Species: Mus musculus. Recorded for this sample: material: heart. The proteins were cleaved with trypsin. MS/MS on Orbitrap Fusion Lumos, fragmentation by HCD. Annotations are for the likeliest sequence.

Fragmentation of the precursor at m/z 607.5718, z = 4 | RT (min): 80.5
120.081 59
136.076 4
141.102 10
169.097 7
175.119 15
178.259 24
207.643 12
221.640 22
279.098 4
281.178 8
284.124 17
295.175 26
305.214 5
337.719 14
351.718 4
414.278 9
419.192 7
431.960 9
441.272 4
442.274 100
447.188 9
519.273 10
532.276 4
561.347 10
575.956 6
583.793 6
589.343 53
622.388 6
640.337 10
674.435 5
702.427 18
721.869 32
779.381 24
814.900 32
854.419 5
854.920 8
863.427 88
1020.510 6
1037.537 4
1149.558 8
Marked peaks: y(1) (175.12), y(8) (1037.54), y(8)^2 (519.27), y(9)^2 (583.79), y(10)^2 (640.34), y(11)^2 (721.87), y(12)^2 (779.38), y(13)^2 (814.90), y(14)^2 (863.43), y(14)^3 (575.96), b(1) (442.27), b(1)^2 (221.64), b(2) (589.34), b(2)^2 (295.18), b(3) (702.43), b(3)^2 (351.72), y(8)-NH3 (1020.51), y(9)-NH3 (1149.56), y(14)-NH3^2 (854.92), a(1) (414.28), a(2) (561.35), a(3) (674.44), internal PA-CO (141.10), internal PA (169.10), internal DY (279.10), internal PAD (284.12), internal PADY (447.19), immonium F (120.08), immonium Y (136.08), whole tag (305.21)
Interpretation: (tmtpro)-HFIPADYLESTEEFIRR
Certainty: 99%
Modified residues: a TMTpro tag on the N-terminus
Formula: C105[13C]7H168N26[15N]2O32
Error: +1.1 ppm
Matched intensity: 87%
Bond coverage: 10 of 16
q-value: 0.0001
Species: Mus musculus